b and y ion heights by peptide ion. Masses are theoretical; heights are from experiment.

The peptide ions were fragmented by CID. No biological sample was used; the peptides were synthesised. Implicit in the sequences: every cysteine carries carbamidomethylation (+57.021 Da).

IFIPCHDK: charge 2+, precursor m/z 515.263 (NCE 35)
1. 261.160:579 <b2>
2. 262.140:70 <y2>
3. 374.244:150 <b3>
4. 385.187:140 <y6^2>
5. 399.199:20 <y3>
6. 442.210:10 <b7^2>
7. 458.721:70 <y7^2>
8. 471.297:10 <b4>
9. 559.229:10 <y4>
10. 656.282:999 <y5>
11. 768.386:20 <b6>
12. 769.366:400 <y6>
13. 883.413:20 <b7>
14. 916.435:40 <y7>

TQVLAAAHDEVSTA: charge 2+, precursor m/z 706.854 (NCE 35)
1. 230.114:31 <b2>
2. 278.135:187 <y3>
3. 329.182:62 <b3>
4. 379.669:281 <y7^2>
5. 442.266:62 <b4>
6. 513.303:62 <b5>
7. 518.757:62 <b10^2>
8. 568.291:281 <b11^2>
9. 584.340:125 <b6>
10. 592.301:62 <y12^2>
11. 611.807:156 <b12^2>
12. 655.377:31 <b7>
13. 662.331:250 <b13^2>
14. 758.332:31 <y7>
15. 900.406:62 <y9>
16. 971.443:94 <y10>
17. 1036.506:219 <b10>
18. 1084.527:62 <y11>
19. 1135.574:999 <b11>
20. 1183.595:31 <y12>
21. 1222.606:312 <b12>

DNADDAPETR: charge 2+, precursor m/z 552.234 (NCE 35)
1. 175.119:40 <y1>
2. 230.077:180 <b2>
3. 276.167:50 <y2>
4. 301.114:120 <b3>
5. 402.180:20 <y7^2>
6. 405.209:30 <y3>
7. 416.141:150 <b4>
8. 437.699:110 <y8^2>
9. 494.720:90 <y9^2>
10. 502.262:999 <y4>
11. 531.168:220 <b5>
12. 573.299:350 <y5>
13. 602.205:360 <b6>
14. 688.326:360 <y6>
15. 803.353:480 <y7>
16. 828.301:30 <b8>
17. 874.390:320 <y8>
18. 929.348:50 <b9>

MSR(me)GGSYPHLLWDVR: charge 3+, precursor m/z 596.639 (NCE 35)
1. 274.187:310 <y2>
2. 425.697:10 <b8^2>
3. 494.227:130 <b9^2>
4. 503.239:10 <b5>
5. 518.290:30 <y8^2>
6. 550.769:190 <b10^2>
7. 575.294:60 <y4>
8. 590.271:40 <b6>
9. 607.311:90 <b11^2>
10. 643.338:10 <y10^2>
11. 688.378:80 <y5>
12. 700.359:30 <y12^2>
13. 753.335:70 <b7>
14. 757.864:999 <b13^2>
15. 801.462:70 <y6>
16. 807.398:10 <b14^2>
17. 828.934:10 <y14^2>
18. 938.521:10 <y7>
19. 987.447:10 <b9>

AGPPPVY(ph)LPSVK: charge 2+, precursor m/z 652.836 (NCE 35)
1. 323.171:20 <b4>
2. 430.266:30 <y4>
3. 491.754:20 <y8^2>
4. 519.293:20 <b6>
5. 540.280:40 <y9^2>
6. 543.350:40 <y5>
7. 588.807:999 <y10^2>
8. 617.318:30 <y11^2>
9. 762.322:40 <b7>
10. 786.380:20 <y6>
11. 875.406:30 <b8>
12. 982.501:60 <y8>
13. 1079.554:110 <y9>

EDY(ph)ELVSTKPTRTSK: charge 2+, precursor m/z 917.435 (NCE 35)
1. 335.193:30 <y3>
2. 488.106:50 <b3>
3. 491.294:30 <y4>
4. 552.822:40 <y10^2>
5. 592.341:20 <y5>
6. 609.364:130 <y11^2>
7. 617.149:40 <b4>
8. 672.292:80 <b11^2>
9. 673.886:60 <y12^2>
10. 689.394:939 <y6>
11. 730.233:90 <b5>
12. 750.343:20 <b12^2>
13. 795.400:899 <y13^2>
14. 800.866:70 <b13^2>
15. 817.489:370 <y7>
16. 829.302:170 <b6>
17. 844.382:699 <b14^2>
18. 852.914:250 <y14^2>
19. 1005.569:999 <y9>
20. 1017.381:30 <b8>
21. 1104.637:180 <y10>
22. 1145.476:40 <b9>
23. 1217.721:70 <y11>

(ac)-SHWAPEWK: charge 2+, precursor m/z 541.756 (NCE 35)
1. 267.109:460 <b2>
2. 311.143:20 <b5^2>
3. 315.666:70 <y5^2>
4. 333.192:979 <y2>
5. 375.664:20 <b6^2>
6. 453.188:400 <b3>
7. 462.235:40 <y3>
8. 477.235:759 <y7^2>
9. 524.225:999 <b4>
10. 559.287:579 <y4>
11. 621.278:100 <b5>
12. 630.325:669 <y5>
13. 750.321:749 <b6>
14. 816.404:719 <y6>
15. 936.400:90 <b7>
16. 953.463:40 <y7>

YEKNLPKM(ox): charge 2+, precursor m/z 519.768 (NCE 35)
1. 166.053:146 <y1>
2. 293.113:236 <b2>
3. 294.148:123 <y2>
4. 373.715:573 <y6^2>
5. 391.201:999 <y3>
6. 421.208:67 <b3>
7. 437.245:157 <b7^2>
8. 438.236:123 <y7^2>
9. 504.285:202 <y4>
10. 535.251:135 <b4>
11. 618.328:404 <y5>
12. 648.335:651 <b5>
13. 745.388:67 <b6>
14. 746.423:606 <y6>
15. 873.483:326 <b7>
16. 875.466:67 <y7>

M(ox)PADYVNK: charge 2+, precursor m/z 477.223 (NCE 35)
1. 147.113:90 <y1>
2. 245.095:460 <b2>
3. 261.156:400 <y2>
4. 262.147:70 <y4^2>
5. 316.133:240 <b3>
6. 360.224:569 <y3>
7. 403.706:370 <y7^2>
8. 431.159:220 <b4>
9. 523.287:480 <y4>
10. 594.223:70 <b5>
11. 638.314:589 <y5>
12. 693.291:230 <b6>
13. 709.352:999 <y6>
14. 806.404:420 <y7>
15. 807.334:300 <b7>

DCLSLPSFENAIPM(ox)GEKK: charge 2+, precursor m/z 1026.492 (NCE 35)
1. 389.149:30 <b3>
2. 461.272:50 <y4>
3. 476.181:40 <b4>
4. 589.265:40 <b5>
5. 608.307:20 <y5>
6. 640.321:20 <y11^2>
7. 705.360:839 <y6>
8. 732.364:210 <y13^2>
9. 773.350:10 <b7>
10. 788.906:90 <y14^2>
11. 818.444:80 <y7>
12. 832.422:100 <y15^2>
13. 888.964:50 <y16^2>
14. 889.481:70 <y8>
15. 920.418:40 <b8>
16. 953.440:40 <b17^2>
17. 968.979:300 <y17^2>
18. 1003.524:130 <y9>
19. 1049.461:20 <b9>
20. 1132.567:80 <y10>
21. 1163.504:10 <b10>
22. 1234.541:80 <b11>
23. 1279.635:50 <y11>
24. 1347.625:180 <b12>
25. 1366.667:40 <y12>
26. 1463.720:999 <y13>
27. 1576.804:40 <y14>
28. 1663.836:40 <y15>
29. 1777.777:10 <b16>